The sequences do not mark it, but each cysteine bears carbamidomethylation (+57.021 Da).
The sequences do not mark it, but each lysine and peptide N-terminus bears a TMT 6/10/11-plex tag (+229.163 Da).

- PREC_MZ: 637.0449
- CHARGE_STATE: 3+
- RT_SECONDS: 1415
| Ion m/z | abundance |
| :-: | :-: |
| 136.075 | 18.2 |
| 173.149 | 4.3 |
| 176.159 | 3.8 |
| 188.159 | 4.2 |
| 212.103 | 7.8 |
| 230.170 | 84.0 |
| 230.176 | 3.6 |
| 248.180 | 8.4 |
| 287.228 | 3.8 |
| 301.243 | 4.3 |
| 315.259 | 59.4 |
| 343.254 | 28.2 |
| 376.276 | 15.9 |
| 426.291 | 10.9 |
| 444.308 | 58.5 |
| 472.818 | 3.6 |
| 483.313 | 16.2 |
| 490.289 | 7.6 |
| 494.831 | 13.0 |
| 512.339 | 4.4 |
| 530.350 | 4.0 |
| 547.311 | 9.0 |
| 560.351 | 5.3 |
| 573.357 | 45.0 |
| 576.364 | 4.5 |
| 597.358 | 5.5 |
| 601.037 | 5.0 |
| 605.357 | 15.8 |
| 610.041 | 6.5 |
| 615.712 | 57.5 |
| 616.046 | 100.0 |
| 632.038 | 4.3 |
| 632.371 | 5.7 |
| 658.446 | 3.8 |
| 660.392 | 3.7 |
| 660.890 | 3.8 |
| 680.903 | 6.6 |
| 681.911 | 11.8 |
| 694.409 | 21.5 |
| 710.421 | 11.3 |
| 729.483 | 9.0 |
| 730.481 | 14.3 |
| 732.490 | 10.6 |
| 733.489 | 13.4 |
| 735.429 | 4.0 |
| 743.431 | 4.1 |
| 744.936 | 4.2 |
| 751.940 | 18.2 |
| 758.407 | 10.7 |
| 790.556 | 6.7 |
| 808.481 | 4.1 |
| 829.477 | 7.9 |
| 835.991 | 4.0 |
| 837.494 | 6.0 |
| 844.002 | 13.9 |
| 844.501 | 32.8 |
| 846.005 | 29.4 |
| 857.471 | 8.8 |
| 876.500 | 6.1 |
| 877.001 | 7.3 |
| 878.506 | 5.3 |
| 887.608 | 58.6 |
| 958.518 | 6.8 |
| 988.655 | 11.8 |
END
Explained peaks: 376.276 = y1 +K; 790.556 = y3 +GK; 887.608 = y4 +P; 444.308 = y4(2+); 988.655 = y5 +T; 494.831 = y5(2+); 576.364 = y6(2+) +Y; 681.911 = y8(2+) +PN; 710.421 = y9(2+) +G; 343.254 = b1 +I; 490.289 = b2 +M[Oxidation]; 547.311 = b3 +G; 758.407 = b5 +PN; 426.291 = b2-CH4SO; 483.313 = b3-CH4SO; 694.409 = b5-CH4SO; 857.471 = b6-CH4SO; 958.518 = b7-CH4SO; 315.259 = a1; 615.712 = precursor-CH4SO(3+); 512.339 = internal PGK; 136.075 = immonium Y; 230.170 = whole tag; 616.046 = precursor-CH4SO(3+) M+1
Peptide matches: {"IM[Oxidation]GPNYTPGKK": "99%"}
Modifications: oxidation on M2
Formula: C78[13C]12H148N17[15N]3O22S
Calculated monoisotopic mass: 1908.1111 Da
Protein match: Elongation factor 2 (Eef2, P05197)
Precursor neutral mass: 1908.113 Da
Order not shown by the fragments: P4-N5, G9-K10

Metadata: Species sampled: Rattus norvegicus. Cleaved with trypsin. Mass spectrometer Orbitrap Fusion, fragmentation HCD.